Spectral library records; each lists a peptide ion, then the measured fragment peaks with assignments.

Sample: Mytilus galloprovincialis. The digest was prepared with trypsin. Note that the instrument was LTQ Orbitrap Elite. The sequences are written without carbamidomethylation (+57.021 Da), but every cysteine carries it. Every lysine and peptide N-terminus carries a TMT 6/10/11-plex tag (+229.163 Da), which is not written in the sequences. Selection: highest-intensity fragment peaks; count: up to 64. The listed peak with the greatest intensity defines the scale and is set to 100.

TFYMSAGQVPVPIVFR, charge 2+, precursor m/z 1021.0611
111.108 13
169.134 15
175.119 37 y1
183.149 19
211.145 23
230.170 78 intact tag
251.248 100
255.275 92
259.274 84
303.223 18 a1
310.212 19 internal VPI
331.219 22 b1
338.201 17
338.221 15
355.454 18
361.047 15
367.098 15
380.392 14
430.156 17
455.721 17
478.287 31 b2
509.852 13
539.330 13
568.809 14
613.358 31 a3
631.395 34 y5
641.348 41 b3
651.180 16
665.724 15
719.909 20
732.898 16
827.510 47 y7
859.424 23 b5
866.024 20
897.401 16
906.364 19
908.795 26
926.585 18 y8
930.454 22 b6
933.689 19
987.477 20 b7
1035.991 17
1087.541 28 a8
1111.664 22 y10
1115.530 54 b8
1130.426 19
1214.591 37 b9
1226.588 18
1239.326 17
1263.192 19
1268.579 18
1269.728 56 y12
1400.767 50 y13
1527.808 23
1563.421 18
1563.826 47 y14
1595.046 23
1675.091 27
1710.893 34 y15
1716.786 22
1883.979 68
1885.972 55
1901.122 23
1935.229 24
Estimated probability: 99%

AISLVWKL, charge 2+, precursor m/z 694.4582
110.070 22
112.087 3
120.081 21
136.076 8
156.077 2
158.136 3
159.092 5 Imm-W
167.093 3
175.119 5
175.157 3
186.153 3
188.160 5
229.167 4
230.171 64 intact tag
248.181 12
251.248 71
257.256 98
259.263 8
259.275 100
273.212 9 a1
281.497 3
301.207 31 b1
351.311 5
376.277 6
386.297 5 a2
414.292 11 b2
433.885 3
483.312 4 b3-H2O
489.361 12 y2
501.324 24 b3
562.353 2
568.160 3
585.182 3
586.411 5 a4
590.402 2
591.285 3
594.540 2
614.408 34 b4
661.426 4
675.440 26 y3
685.484 4 a5
713.477 34 b5
717.130 3
753.955 3
763.469 3
771.646 3
774.506 13 y4
805.993 4
829.141 3
865.582 3
887.585 5 y5
892.472 3
899.557 10 b6
915.522 3
974.616 9 y6
975.633 6
985.477 3
1087.708 12 y7
1099.685 13
1105.151 4
1229.774 5
1230.787 27
1232.049 5
1232.782 18
Estimated probability: 99%

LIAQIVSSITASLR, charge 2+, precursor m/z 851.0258
158.092 4 y1-NH3
175.119 11 y1
188.159 4
230.170 47 intact tag
251.247 29
255.261 33
259.274 34
271.176 4 y2-NH3
313.187 7 internal IAQ
315.259 22 a1
342.269 3
343.254 38 b1
358.209 4 y3-NH3
428.342 3 a2
446.273 5 y4
456.337 17 b2
527.374 16 b3
547.321 5 y5
627.438 4 a4
655.433 37 b4
660.400 5 y6
740.523 5 a5
747.434 4 y7
768.517 23 b5
788.852 4
810.601 4
828.208 4
834.465 12 y8
867.583 12 b6
891.687 3
920.833 4
933.533 24 y9
954.610 4 b7
962.771 3
979.045 4
1023.635 13 b8-H2O
1030.419 3
1031.523 4
1041.642 10 b8
1042.047 4
1046.607 22 y10
1157.652 3 y11-NH3
1174.679 17 y11
1175.666 10
1190.720 3
1201.682 4
1245.715 71 y12
1291.492 7
1321.772 3
1358.797 53 y13
1382.415 5
1390.153 4
1393.869 4
1471.884 17
1472.869 9
1501.882 4
1516.893 5
1525.894 14
1528.899 7
1542.914 26
1543.917 35
1544.922 100
1567.264 6
1673.136 4
Estimated probability: 99%